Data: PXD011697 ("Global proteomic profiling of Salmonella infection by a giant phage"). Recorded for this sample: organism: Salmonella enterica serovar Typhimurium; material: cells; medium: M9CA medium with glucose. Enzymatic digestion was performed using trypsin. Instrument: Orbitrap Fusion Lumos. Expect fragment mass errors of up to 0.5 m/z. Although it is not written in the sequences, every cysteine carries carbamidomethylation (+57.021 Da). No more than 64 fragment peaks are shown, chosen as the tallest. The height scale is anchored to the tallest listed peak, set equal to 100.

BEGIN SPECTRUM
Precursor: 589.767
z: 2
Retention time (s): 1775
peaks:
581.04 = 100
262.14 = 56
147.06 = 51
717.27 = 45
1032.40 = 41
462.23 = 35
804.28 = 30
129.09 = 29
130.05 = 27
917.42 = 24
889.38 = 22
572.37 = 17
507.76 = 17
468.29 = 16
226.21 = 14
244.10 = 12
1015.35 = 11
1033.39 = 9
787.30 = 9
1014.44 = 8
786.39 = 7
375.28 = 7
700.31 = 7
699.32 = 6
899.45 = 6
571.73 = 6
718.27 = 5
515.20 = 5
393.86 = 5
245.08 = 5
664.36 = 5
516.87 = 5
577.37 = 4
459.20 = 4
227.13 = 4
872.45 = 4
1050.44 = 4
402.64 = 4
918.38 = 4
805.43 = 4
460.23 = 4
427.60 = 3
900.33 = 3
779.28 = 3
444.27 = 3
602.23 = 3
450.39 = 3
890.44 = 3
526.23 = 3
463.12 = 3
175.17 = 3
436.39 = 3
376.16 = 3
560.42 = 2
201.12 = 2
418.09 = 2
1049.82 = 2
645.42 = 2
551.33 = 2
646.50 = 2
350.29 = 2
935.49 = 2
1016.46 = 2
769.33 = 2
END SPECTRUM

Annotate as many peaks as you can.
ion	m/z
y1	147.06
y2	262.14
y3	375.28
y4	462.23
y5	577.37
y6	664.36
y7	779.28
y8	935.49
y8²⁺	468.29
y9	1050.44
b2	244.10
b4	515.20
b5	602.23
b6	717.27
b7	804.28
b8	917.42
b9	1032.40
y1-H2O	129.09
y4-H2O	444.27
b2-H2O	226.21
b6-H2O	699.32
b6-NH3	700.31
b7-H2O	786.39
b7-NH3	787.30
b8-H2O	899.45
b9-H2O	1014.44
b9-NH3	1015.35
b9-H2O²⁺	507.76
a8	889.38
precursor-H2O²⁺	581.04
y4 isotope	463.12
b6 isotope	718.27
b7 isotope	805.43
b9-NH3 isotope	1016.46

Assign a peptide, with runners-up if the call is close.
QDRDSDSLDK
Chance of being right: 99%
Close rivals: none close